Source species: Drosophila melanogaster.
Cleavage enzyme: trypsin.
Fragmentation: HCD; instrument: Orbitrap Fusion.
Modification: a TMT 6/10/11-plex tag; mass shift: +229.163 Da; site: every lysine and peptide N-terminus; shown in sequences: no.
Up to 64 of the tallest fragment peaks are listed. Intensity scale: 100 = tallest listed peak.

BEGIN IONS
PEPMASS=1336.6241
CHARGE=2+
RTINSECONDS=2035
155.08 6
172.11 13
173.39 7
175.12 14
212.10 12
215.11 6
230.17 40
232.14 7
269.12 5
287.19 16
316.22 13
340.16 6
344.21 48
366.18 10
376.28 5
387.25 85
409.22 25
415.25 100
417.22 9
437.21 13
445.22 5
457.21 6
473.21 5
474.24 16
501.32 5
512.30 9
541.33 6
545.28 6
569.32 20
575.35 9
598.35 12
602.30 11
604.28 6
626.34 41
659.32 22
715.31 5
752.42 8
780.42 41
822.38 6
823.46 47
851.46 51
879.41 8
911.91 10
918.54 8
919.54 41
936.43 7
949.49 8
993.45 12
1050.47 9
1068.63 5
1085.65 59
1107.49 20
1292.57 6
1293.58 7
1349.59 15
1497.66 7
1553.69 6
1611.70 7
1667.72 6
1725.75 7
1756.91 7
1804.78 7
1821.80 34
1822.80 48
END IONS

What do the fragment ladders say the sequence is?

Precursor: m/z 1336.6241; charge: 2+; neutral mass: 2671.234 Da.

y-ion series, C-terminus onward, starting at 19.018 (water plus a proton):
y1 175.12: +156.10 = R
y2 232.14: +57.02 = G
y ion 417.22: +185.08 = a mass that would fit A + N, or G + Q
y ion 474.24: +57.02 = G
y ion 545.28: +71.04 = A
y ion 602.30: +57.02 = G
y ion 659.32: +57.02 = G
y ion 822.38: +163.06 = Y
y ion 879.41: +57.03 = G
y ion 936.43: +57.02 = G
y ion 993.45: +57.02 = G
y ion 1050.47: +57.02 = G
y ion 1107.49: +57.02 = G
y ion 1292.57: +185.08 = a mass that would fit A + N, or G + Q
y ion 1349.59: +57.02 = G
y ion 1553.69: +204.10 = a mass that would fit F + G
y ion 1667.72: +114.03 = a gap consistent with N, or G + G
y ion 1821.80: +154.08 = a mass that would fit G + P
Beyond the last y ion, up to the whole peptide (MH+): 850.44 = a gap of unknown composition

With a proton (1.007) as the starting point, the b ladder from the N-terminus reads:
b1 287.19: +286.18 = G with the terminal +229.16
b2 344.21: +57.02 = G
b3 415.25: +71.04 = A
b4 512.30: +97.05 = P
b5 569.32: +57.02 = G
b6 626.34: +57.02 = G
b8 780.42: +154.08 = a mass that would fit G + P
b9 851.46: +71.04 = A

Together the steps give GGAPGG[154.08 Da]A[154.08 Da][114.03 Da][204.10 Da]G[185.08 Da]GGGGGYGGAG[185.08 Da]GR, with each open stretch written as its mass.

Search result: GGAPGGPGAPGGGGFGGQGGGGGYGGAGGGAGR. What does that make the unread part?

The gap of 154.08 is PG, calculated 154.074.
The gap of 154.08 is PG, calculated 154.074.
The gap of 114.03 is GG, calculated 114.043.
The gap of 204.10 is GF, calculated 204.090.
The gap of 185.08 is GQ, calculated 185.080.
The gap of 185.08 is GGA, calculated 185.080.
The peptide's calculated mass is 2671.244 Da.

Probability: 99%
Assignments:
m/z 155.08: int(PG)
m/z 175.12: y1
m/z 212.10: int(PGG)
m/z 215.11: y2-NH3
m/z 230.17: cleaved tag
m/z 232.14: y2
m/z 269.12: int(GGPG)
m/z 287.19: b1
m/z 316.22: a2
m/z 344.21: b2
m/z 366.18: int(PGGPG)
m/z 387.25: a3
m/z 415.25: b3
m/z 417.22: y5
m/z 437.21: int(PGGPGA)
m/z 457.21: y6-NH3
m/z 473.21: int(PGGGGF)
m/z 474.24: y6
m/z 512.30: b4
m/z 541.33: a5
m/z 545.28: y7
m/z 569.32: b5
m/z 598.35: a6
m/z 602.30: y8
m/z 626.34: b6
m/z 659.32: y9
m/z 752.42: a8
m/z 780.42: b8
m/z 822.38: y10
m/z 823.46: a9
m/z 851.46: b9
m/z 879.41: y11
m/z 936.43: y12
m/z 993.45: y13
m/z 1050.47: y14
m/z 1107.49: y15
m/z 1292.57: y17
m/z 1293.58: y17 isotope
m/z 1349.59: y18
m/z 1553.69: y20
m/z 1667.72: y22
m/z 1804.78: y24-NH3
m/z 1821.80: y24
m/z 1822.80: y24 isotope